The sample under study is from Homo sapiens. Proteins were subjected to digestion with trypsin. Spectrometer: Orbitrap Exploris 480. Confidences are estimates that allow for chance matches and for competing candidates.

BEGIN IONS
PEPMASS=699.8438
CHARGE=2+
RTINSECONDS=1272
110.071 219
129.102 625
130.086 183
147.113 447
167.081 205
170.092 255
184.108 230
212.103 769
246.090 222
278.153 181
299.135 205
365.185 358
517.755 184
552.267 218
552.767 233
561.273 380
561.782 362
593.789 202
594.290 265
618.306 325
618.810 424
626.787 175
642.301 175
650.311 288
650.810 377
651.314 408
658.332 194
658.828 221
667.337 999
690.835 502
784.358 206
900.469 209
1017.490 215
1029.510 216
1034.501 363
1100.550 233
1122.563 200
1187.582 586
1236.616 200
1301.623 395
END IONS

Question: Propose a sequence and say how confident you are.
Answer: PNSAEERLHSMK 0.99

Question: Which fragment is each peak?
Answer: 147.11 (y1), 278.15 (y2), 365.19 (y3), 900.47 (y7), 1029.51 (y8), 1100.55 (y9), 1187.58 (y10), 594.29 (y10++), 1301.62 (y11), 651.31 (y11++), 212.10 (b2), 299.14 (b3), 784.36 (b7), 1034.50 (b9), 517.76 (b9++), 561.27 (b10++), 626.79 (b11++), 129.10 (y1-H2O), 130.09 (y1-NH3), 552.27 (b10-H2O++), 184.11 (a2), 690.84 (precursor-H2O++), 110.07 (immonium H), 552.77 (b10-H2O++ M+1)

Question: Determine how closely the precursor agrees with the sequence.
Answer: That is an error of +0.6 ppm, since the calculated m/z is 699.8434.

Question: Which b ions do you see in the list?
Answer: b2, b3, b7, b9, b10 and b11.

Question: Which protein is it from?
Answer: Alpha-S1-casein (CSN1S1, P02662, Bos taurus), residues 128 to 139.